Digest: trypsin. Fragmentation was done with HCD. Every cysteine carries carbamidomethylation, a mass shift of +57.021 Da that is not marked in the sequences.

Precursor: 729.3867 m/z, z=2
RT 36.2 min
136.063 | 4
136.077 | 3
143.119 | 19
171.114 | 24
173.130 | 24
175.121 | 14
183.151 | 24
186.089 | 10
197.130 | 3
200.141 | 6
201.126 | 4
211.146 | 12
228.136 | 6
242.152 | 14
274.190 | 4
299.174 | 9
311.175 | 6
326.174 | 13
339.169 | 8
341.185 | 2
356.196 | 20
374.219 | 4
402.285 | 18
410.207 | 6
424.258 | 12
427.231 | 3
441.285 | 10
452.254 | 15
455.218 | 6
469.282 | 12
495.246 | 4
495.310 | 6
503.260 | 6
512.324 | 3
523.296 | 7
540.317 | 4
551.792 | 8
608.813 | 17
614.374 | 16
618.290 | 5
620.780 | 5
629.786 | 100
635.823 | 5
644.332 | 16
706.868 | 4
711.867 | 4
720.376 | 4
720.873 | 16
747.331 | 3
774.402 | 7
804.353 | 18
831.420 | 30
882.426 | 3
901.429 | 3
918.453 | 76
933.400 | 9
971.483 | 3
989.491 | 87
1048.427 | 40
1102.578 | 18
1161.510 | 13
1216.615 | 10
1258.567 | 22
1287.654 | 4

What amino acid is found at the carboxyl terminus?
The residue is arginine (R).

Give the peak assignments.
m/z 175.121: y1
m/z 274.190: y2
m/z 402.285: y3
m/z 774.402: y6
m/z 831.420: y7
m/z 918.453: y8
m/z 989.491: y9
m/z 495.246: y9(2+)
m/z 1102.578: y10
m/z 551.792: y10(2+)
m/z 1216.615: y11
m/z 608.813: y11(2+)
m/z 1287.654: y12
m/z 644.332: y12(2+)
m/z 171.114: b2
m/z 242.152: b3
m/z 356.196: b4
m/z 469.282: b5
m/z 540.317: b6
m/z 901.429: y8-17
m/z 971.483: y9-18
m/z 635.823: y12-17(2+)
m/z 339.169: b4-17
m/z 452.254: b5-17
m/z 523.296: b6-17
m/z 143.119: a2
m/z 441.285: a5
m/z 512.324: a6
m/z 720.376: prec-18(2+)
m/z 720.873: prec-17(2+)
m/z 186.089: internal-AN
m/z 200.141: internal-NL-28
m/z 228.136: internal-NL
m/z 299.174: internal-LAN
m/z 341.185: internal-PDK

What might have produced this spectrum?
GLANLASGCPDKVR (99%)